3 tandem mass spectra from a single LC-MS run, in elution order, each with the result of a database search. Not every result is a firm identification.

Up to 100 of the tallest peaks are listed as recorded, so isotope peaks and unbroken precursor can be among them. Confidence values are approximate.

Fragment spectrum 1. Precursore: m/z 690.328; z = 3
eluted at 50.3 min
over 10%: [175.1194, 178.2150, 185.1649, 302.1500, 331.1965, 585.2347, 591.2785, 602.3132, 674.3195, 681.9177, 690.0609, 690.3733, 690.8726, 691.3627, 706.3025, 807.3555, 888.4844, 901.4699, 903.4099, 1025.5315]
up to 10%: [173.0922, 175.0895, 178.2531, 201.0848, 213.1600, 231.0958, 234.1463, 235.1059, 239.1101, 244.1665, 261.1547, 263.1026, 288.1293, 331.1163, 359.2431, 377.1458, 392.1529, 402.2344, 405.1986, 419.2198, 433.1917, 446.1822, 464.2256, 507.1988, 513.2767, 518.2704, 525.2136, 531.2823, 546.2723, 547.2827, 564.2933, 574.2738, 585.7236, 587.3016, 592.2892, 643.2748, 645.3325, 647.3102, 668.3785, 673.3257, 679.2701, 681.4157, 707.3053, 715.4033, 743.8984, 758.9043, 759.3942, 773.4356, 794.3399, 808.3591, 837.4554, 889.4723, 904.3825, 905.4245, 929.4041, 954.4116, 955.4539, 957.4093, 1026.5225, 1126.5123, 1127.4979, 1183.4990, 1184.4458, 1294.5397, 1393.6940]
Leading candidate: VIPGFMLQGGDFTN(deam)GDGTGGK
P(correct): 0.90
Next best: none in contention
Peak annotations: {"706.3025": "y8", "807.3555": "y9", "185.1649": "a2", "302.1500": "internal PGF", "591.2785": "y7", "433.1917": "internal PGFM", "1183.4990": "y13", "419.2198": "y5", "173.0922": "y4-17^2+", "707.3053": "y8 13C", "808.3591": "y9 13C", "546.2723": "internal PGFML", "954.4116": "y10", "645.3325": "b6", "213.1600": "b2", "1294.5397": "y14-17", "261.1547": "y3", "377.1458": "internal GGDF"}

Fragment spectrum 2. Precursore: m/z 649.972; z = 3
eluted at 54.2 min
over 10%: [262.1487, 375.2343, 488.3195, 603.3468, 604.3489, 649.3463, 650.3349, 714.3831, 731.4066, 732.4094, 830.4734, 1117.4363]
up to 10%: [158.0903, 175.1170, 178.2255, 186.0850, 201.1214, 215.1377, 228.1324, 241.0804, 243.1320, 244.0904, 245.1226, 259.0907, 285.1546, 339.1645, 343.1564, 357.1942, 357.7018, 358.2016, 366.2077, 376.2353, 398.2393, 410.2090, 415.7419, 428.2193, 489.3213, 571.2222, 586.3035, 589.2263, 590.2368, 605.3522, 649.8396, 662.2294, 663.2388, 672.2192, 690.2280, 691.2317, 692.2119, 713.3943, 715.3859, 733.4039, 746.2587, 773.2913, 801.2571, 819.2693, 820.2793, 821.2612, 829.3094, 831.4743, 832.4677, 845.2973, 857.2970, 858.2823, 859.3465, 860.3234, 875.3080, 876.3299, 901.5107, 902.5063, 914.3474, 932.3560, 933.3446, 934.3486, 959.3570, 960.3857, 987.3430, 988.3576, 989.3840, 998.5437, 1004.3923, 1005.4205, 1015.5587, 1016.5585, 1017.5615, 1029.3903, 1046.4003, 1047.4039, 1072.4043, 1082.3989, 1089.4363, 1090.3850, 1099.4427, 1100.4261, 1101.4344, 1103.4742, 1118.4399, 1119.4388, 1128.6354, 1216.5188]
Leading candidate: EDEEGSEGAAAAAPSSLVTR with an M+1 precursor
P(correct): 0.35
Next best: none in contention
Peak annotations: {"488.3195": "y4", "830.4734": "y8", "375.2343": "y3", "1117.4363": "b12", "901.5107": "y9", "831.4743": "y8 13C", "1118.4399": "b12 13C", "175.1170": "y1", "489.3213": "y4 13C", "902.5063": "y9 13C", "1119.4388": "b12 13C2", "1046.4003": "b11", "376.2353": "y3 13C", "158.0903": "y1-17", "1089.4363": "a12", "1047.4039": "b11 13C", "415.7419": "y8^2+"}

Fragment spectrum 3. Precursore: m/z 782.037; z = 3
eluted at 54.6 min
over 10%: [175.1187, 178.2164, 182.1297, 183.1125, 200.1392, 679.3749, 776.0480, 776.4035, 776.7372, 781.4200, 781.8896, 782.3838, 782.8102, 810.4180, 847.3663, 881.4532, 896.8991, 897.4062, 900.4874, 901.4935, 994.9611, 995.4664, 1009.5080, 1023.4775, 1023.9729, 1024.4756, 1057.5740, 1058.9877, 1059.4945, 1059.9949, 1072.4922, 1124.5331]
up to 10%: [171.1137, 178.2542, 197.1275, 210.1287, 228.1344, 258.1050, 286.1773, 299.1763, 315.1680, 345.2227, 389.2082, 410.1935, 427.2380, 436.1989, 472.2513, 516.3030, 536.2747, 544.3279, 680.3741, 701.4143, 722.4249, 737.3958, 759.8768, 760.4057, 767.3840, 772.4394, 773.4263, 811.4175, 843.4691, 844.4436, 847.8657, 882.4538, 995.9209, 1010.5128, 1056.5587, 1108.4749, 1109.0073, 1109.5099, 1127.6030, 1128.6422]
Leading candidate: QVAGPVVTADEMDGAAMYELVR with a sodium ion in place of a proton (+21.982 Da) (unlocalised)
P(correct): 0.90
Next best: none in contention
Peak annotations: {"1059.4945": "y20^2+ 13C", "1058.9877": "y20^2+", "1059.9949": "y20^2+ 13C2", "1023.9729": "y19^2+ 13C", "1009.5080": "y9", "995.4664": "y18^2+ 13C", "1023.4775": "y19^2+", "881.4532": "y7", "679.3749": "y5", "200.1392": "a2", "994.9611": "y18^2+", "1024.4756": "y19^2+ 13C2", "175.1187": "y1", "896.8991": "y16^2+", "810.4180": "y6", "1124.5331": "y10", "897.4062": "y16^2+ 13C", "847.3663": "y15^2+", "1072.4922": "b11-17", "1010.5128": "y9 13C", "228.1344": "b2", "882.4538": "y7 13C", "811.4175": "y6 13C", "847.8657": "y15^2+ 13C", "299.1763": "b3", "680.3741": "y5 13C", "171.1137": "internal VA", "197.1275": "internal PV"}

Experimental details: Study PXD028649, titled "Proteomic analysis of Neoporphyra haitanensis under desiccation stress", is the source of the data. The material is from Pyropia haitanensis. The proteins underwent trypsin digestion. MS instrument: Orbitrap Fusion Lumos | fragmentation: HCD.